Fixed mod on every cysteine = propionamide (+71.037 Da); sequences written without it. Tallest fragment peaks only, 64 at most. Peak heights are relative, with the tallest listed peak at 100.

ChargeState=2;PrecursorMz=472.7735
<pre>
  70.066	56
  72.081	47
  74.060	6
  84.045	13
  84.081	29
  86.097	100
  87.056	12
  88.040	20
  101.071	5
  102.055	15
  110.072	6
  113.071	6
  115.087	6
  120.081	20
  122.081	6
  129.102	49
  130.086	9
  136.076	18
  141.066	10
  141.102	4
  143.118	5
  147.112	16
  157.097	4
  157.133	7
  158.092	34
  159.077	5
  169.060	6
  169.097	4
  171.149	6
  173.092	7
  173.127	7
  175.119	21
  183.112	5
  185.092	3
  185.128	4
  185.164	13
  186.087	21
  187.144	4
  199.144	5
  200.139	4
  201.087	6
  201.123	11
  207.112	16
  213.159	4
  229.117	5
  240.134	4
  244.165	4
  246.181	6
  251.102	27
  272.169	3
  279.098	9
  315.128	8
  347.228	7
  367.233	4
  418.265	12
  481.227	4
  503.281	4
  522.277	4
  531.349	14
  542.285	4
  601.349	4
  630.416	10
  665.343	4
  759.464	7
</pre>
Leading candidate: NAEVIATVK
Confidence: very high
Alternatives: none in contention
Mods: none | Theoretical neutral mass: 943.5338 Da | Backbone bonds with an ion: 7 of 8 | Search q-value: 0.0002 | Stretches of unproven order: N1-A2
Assignments: 147.11 -> y1, 246.18 -> y2, 347.23 -> y3, 418.27 -> y4, 531.35 -> y5, 630.42 -> y6, 759.46 -> y7, 186.09 -> b2, 315.13 -> b3, 129.10 -> y1-H2O, 130.09 -> y1-NH3, 201.12 -> y4-NH3^2+, 169.06 -> b2-NH3, 87.06 -> a1, 158.09 -> a2, 72.08 -> imm(V), 74.06 -> imm(T), 84.05 -> imm(E-H2O), 84.08 -> imm(K-NH3), 86.10 -> imm(L/I), 102.06 -> imm(E)

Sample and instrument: The peptides come from proteins digested with trypsin. The peptide ions were fragmented by HCD.